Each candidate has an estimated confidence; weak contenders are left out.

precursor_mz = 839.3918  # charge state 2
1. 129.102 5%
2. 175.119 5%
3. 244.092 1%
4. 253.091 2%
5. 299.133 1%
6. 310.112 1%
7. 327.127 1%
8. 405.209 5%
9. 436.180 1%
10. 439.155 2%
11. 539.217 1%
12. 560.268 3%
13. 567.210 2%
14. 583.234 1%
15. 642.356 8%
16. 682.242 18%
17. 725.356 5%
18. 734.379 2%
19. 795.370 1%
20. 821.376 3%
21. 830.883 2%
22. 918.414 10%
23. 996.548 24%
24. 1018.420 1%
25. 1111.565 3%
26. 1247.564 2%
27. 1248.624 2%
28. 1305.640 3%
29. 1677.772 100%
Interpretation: [Carbamidomethyl]-GEEGHDPKEPEQLR
Confidence: medium
Other contenders: GE[Carbamidomethyl]EGHDPKEPEQLR (very low)
Identified fragments (first sequence): 1677.772 precursor | 996.548 y8 | 682.242 b6 | 642.356 y5 | 175.119 y1 | 1111.565 y9 | 1305.640 y11 | 567.210 b5 | 439.155 int(EGHD) | 830.883 precursor-NH3++ | 1248.624 y10 | 539.217 a5 | 310.112 int(GHD) | 1018.420 b9-H2O | 244.092 b2

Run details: Species of origin: Mus musculus. The sample: strain: NOD; material: pancreatic islets. Proteolysis: trypsin. Acquired on timsTOF. These are deconvoluted peaks, so an ion of higher charge, the precursor included, can appear at its 1+ m/z.